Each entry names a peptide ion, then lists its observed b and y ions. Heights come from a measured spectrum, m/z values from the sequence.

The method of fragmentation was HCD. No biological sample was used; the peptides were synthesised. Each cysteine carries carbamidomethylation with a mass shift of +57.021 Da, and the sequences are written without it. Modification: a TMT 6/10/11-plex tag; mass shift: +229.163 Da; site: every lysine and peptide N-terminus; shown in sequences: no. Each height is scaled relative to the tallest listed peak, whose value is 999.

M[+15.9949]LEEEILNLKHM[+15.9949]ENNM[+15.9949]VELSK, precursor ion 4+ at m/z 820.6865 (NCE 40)
232.158 20 y2^2+
376.276 430 y1
377.206 70 b1
463.308 919 y2
490.290 80 b2
576.392 809 y3
609.015 60 b11^3+
619.332 110 b3
658.026 40 b12^3+
701.041 20 b13^3+
705.434 999 y4
739.055 40 b14^3+
748.375 150 b4
777.069 70 b15^3+
801.776 50 y16^3+
804.503 440 y5
844.489 240 b10^2+
877.417 440 b5
913.018 70 b11^2+
951.538 30 y6
986.536 30 b12^2+
990.502 250 b6
1065.581 40 y7
1103.586 70 b7
1217.629 50 b8
1308.667 20 y9
1330.713 20 b9

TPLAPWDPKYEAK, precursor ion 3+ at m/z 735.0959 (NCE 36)
331.218 210 b1
376.276 40 y1
447.313 50 y2
541.355 80 b3
548.842 10 y5^2+
576.355 30 y3
597.368 999 y6^2+
612.392 170 b4
654.882 30 y7^2+
732.934 10 b9^2+
739.419 50 y4
796.448 110 y9^2+
831.966 30 y10^2+
895.524 10 b6
937.035 70 y12^2+
1010.551 230 b7
1193.729 60 y6
1591.888 10 y9

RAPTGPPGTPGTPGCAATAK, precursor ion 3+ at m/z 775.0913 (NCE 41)
229.158 20 b2^2+
328.208 30 b4^2+
356.719 140 b5^2+
376.276 729 y1
386.271 240 b1
405.245 440 b6^2+
447.313 779 y2
453.772 170 b7^2+
457.308 130 b2
482.282 390 b8^2+
502.773 160 y8^2+
532.806 390 b9^2+
548.361 999 y3
553.297 20 y9^2+
581.333 60 b10^2+
609.843 360 b11^2+
619.398 869 y4
630.334 20 y11^2+
655.409 70 b4
660.367 110 b12^2+
690.435 549 y5
712.430 250 b5
737.404 50 b14^2+
806.422 30 y15^2+
809.483 30 b6
817.420 60 b15^2+
850.465 230 y6
852.938 10 b16^2+
888.457 20 b17^2+
907.487 390 y7
963.557 140 b8
1004.540 689 y8
1064.605 220 b9
1105.587 30 y9
1162.609 70 y10
1218.679 70 b11
1259.661 100 y11
1319.727 80 b12
1473.801 20 b14
1633.832 10 b15

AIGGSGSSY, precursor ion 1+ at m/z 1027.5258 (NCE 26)
301.207 500 b1
413.167 20 y4
414.291 999 b2
471.313 400 b3
528.334 330 b4
614.242 80 y7
615.366 410 b5
672.388 300 b6
727.326 320 y8
759.420 629 b7
846.452 639 b8